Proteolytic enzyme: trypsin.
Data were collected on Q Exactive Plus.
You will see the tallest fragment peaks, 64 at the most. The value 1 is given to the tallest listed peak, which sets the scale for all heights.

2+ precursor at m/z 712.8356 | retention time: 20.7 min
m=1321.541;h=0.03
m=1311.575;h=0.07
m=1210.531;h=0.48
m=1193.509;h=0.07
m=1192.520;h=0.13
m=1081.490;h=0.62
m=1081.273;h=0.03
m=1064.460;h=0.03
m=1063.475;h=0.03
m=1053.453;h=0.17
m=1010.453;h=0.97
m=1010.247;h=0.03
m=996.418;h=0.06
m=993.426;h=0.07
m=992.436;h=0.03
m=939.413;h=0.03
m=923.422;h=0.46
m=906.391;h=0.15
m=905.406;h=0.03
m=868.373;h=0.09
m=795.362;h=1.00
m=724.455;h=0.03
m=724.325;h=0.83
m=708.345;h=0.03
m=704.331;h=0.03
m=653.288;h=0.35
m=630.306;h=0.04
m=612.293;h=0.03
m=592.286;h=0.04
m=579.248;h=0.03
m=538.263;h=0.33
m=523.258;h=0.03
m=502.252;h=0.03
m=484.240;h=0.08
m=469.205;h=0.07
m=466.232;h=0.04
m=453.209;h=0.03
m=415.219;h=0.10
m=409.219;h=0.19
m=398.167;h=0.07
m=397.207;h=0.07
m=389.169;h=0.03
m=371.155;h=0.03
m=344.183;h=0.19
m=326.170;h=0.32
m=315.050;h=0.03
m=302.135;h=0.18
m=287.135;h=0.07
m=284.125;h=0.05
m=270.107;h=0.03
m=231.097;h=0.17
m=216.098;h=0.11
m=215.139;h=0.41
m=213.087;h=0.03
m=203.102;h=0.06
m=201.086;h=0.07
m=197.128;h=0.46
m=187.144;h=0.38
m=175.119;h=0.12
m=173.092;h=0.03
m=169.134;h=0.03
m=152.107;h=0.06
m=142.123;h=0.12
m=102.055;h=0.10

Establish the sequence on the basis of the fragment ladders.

With a charge of 2+, the precursor at m/z 712.8356 amounts to 1423.657 Da as a neutral molecule.

y ladder (C-terminus first), start = water + proton (19.018):
y1 175.119: +156.101 = R
y3 409.219: +234.100 = maybe A + Y, or F + S, or H + P; order not shown
y4 538.263: +129.044 = E
y5 653.288: +115.025 = D
y6 724.325: +71.037 = A
y7 795.362: +71.037 = A
y8 923.422: +128.060 = Q
y9 1010.453: +87.031 = S
y10 1081.490: +71.037 = A
y11 1210.531: +129.041 = E
y12 1311.575: +101.044 = T
Subtracting the last y ion from MH+: 113.09 = L/I

b series, reading in from the N-terminus, initial value a proton (1.007):
b2 215.139: +214.132 = maybe L/I + T; order not shown
b3 344.183: +129.044 = E
b4 415.219: +71.036 = A
b5 502.252: +87.033 = S
b6 630.306: +128.054 = Q

That gives LTEASQAADE<gap 234.100>R; these steps do not settle the rest. Leu and Ile weigh the same, so both are written L.

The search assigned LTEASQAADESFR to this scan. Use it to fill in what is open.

The gap of 234.100 is SF, calculated 234.100.
Total: 1423.658 Da calculated, 1423.657 Da from the precursor.

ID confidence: 99%
Fragment matches:
- y1, 175.119
- y3, 409.219
- y4, 538.263
- y5, 653.288
- y6, 724.325
- y7, 795.362
- y8, 923.422
- y9, 1010.453
- y10, 1081.490
- y11, 1210.531
- y12, 1311.575
- b2, 215.139
- b3, 344.183
- b4, 415.219
- b5, 502.252
- b6, 630.306
- y8-H2O, 905.406
- y8-NH3, 906.391
- y8-H2O++, 453.209
- y9-H2O, 992.436
- y9-NH3, 993.426
- y10-H2O, 1063.475
- y10-NH3, 1064.460
- y11-H2O, 1192.520
- y11-NH3, 1193.509
- b2-H2O, 197.128
- b3-H2O, 326.170
- b4-H2O, 397.207
- b5-H2O, 484.240
- b6-H2O, 612.293
- a2, 187.144
- int. EA-CO, 173.092
- int. EA, 201.086
- int. TE-CO, 203.102
- int. TE-H2O, 213.087
- int. SQ, 216.098
- int. TE, 231.097
- int. TEA-H2O, 284.125
- int. ASQ, 287.135
- int. TEA, 302.135
- int. TEAS, 389.169
- E immonium, 102.055